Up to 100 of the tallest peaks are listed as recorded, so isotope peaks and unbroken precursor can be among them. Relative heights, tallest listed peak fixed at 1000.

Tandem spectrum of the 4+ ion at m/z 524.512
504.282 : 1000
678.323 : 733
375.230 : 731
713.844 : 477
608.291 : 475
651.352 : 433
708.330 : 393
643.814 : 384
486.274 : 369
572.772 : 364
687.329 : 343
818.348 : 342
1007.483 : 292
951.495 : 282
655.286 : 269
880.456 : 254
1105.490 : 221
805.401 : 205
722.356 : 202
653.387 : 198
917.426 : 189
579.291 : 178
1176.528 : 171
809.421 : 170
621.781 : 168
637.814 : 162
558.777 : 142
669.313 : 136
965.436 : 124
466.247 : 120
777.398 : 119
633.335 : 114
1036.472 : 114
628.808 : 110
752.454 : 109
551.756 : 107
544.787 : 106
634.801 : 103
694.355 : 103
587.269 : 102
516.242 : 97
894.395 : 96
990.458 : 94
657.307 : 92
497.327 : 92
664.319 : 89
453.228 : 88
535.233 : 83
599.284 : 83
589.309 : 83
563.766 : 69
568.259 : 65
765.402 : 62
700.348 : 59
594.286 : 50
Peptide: LHDVNELADHAASAFETVR (confidence 99%)
PTMs: none
Chemical formula: C90H139N27O31
Matched intensity: 60%
Bond coverage: 10 of 18
Neutral mass: 2094.019 Da
Residues the ladder does not order: L1-N5, A8-D9, E16-R19
Annotated peaks:
y4-H2O: 486.274
y4: 504.282
y10++: 544.787
b10-H2O++: 563.766
b10++: 572.772
b5: 579.291
b11-H2O++: 599.284
b11++: 608.291
y12-H2O++: 628.808
y5-H2O: 633.335
b12-H2O++: 634.801
y12++: 637.814
b12++: 643.814
y5: 651.352
b13-H2O++: 678.323
b13++: 687.329
y13++: 694.355
b6: 708.330
b14-H2O++: 713.844
y7: 809.421
y8: 880.456
y9: 951.495
b9-NH3: 990.458
b9: 1007.483

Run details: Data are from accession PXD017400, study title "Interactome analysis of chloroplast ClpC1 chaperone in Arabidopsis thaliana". Sample source (organism): Arabidopsis thaliana. Proteolytic enzyme: trypsin. Instrument: Q Exactive.